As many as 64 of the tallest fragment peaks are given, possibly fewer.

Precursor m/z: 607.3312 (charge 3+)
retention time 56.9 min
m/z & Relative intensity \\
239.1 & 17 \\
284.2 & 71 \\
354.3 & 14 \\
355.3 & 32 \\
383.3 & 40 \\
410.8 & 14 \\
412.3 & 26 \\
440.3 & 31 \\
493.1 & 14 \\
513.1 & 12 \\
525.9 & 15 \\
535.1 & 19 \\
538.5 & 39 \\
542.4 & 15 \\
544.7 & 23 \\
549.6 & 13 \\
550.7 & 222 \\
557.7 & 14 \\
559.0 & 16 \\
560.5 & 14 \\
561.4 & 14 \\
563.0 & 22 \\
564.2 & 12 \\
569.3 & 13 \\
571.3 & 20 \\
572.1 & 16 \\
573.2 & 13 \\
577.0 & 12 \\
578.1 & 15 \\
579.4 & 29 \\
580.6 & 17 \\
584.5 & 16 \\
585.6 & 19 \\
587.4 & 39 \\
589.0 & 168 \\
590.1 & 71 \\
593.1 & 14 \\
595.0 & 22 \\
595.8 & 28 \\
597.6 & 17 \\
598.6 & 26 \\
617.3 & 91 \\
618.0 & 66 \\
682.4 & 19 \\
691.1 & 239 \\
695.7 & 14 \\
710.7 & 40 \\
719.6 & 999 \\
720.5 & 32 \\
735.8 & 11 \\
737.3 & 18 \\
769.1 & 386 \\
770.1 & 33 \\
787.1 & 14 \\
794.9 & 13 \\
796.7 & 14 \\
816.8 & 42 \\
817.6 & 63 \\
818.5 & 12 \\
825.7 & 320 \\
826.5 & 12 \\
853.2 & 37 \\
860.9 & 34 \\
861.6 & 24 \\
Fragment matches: 538.5 [y9(2+)] | 589.0 [y10(2+) +T] | 617.3 [y11(2+) +G] | 691.1 [y12(2+) +F] | 719.6 [y13(2+) +G] | 769.1 [y14(2+) +V] | 825.7 [y15(2+) +L] | 550.7 [y15(3+)] | 860.9 [y16(2+) +A] | 284.2 [b3 +VAL] | 383.3 [b4 +V] | 440.3 [b5 +G] | 587.4 [b6 +F]
Call: VALVGFGTFSVNERPAR
Match confidence: 99%
Formula: C82H130N24O23
Intensity explained: 71%
Source protein: DNA-binding protein HU-beta (PRMUPPPA20_28250, A0A1M7IKB6)
Protein positions: 42-58
Taxon: Xylanibacter ruminicola
Observed mass: 1818.972 Da

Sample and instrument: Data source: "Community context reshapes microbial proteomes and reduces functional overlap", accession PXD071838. Protease for the digest: trypsin. MS2 fragmentation method: CID. MS2 resolution: low (0.5 m/z tolerance).